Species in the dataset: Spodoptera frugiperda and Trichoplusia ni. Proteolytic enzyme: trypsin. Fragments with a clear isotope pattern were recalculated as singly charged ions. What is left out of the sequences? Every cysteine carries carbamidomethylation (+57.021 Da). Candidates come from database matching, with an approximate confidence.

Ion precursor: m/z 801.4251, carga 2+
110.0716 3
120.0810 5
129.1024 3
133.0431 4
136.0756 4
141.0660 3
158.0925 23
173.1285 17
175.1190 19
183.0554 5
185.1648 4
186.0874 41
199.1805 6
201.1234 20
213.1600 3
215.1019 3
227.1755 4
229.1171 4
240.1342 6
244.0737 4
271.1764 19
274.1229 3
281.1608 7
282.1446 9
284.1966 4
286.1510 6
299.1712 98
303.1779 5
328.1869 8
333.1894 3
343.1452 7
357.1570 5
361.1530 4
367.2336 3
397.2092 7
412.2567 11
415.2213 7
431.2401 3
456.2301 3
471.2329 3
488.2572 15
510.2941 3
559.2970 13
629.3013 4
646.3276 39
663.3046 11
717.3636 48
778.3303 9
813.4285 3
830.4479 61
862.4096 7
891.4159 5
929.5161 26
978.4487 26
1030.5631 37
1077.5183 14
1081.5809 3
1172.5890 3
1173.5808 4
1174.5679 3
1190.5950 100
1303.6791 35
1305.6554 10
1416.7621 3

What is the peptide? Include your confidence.
NALICTVLASAGQQR - near certain, 99%

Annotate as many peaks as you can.
ion	m/z
C(cam) immonium	133.0431
a2	158.0925
internal-TV-CO	173.1285
y1	175.1190
internal-VL-CO	185.1648
b2	186.0874
internal-LI-CO	199.1805
internal-TV	201.1234
internal-VL	213.1600
internal-LI	227.1755
a3	271.1764
internal-IC	274.1229
b3-H2O	281.1608
b3-NH3	282.1446
internal-VLA	284.1966
y2-NH3	286.1510
b3	299.1712
y2	303.1779
internal-CTV-H2O	343.1452
internal-CTV	361.1530
b4	412.2567
y3	431.2401
y4-NH3	471.2329
y4	488.2572
y5	559.2970
y6-NH3	629.3013
y6	646.3276
y7	717.3636
y8-NH3	813.4285
y8	830.4479
y9	929.5161
y10	1030.5631
y11-H2O	1172.5890
y11	1190.5950
y12	1303.6791
y13	1416.7621

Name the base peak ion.
The peak at m/z 1190.5950 is y11: the last 11 residues (CTVLASAGQQR), charge 1+.

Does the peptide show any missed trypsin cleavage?
None present.

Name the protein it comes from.
COP9 signalosome complex subunit 4 (SFRICE_000370, A0A2H1WH71, Spodoptera frugiperda), residues 245 to 259 (other genes whose proteins hold it: 2).

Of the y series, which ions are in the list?
y1, y2, y3, y4, y5, y6, y7, y8, y9, y10, y11, y12 and y13.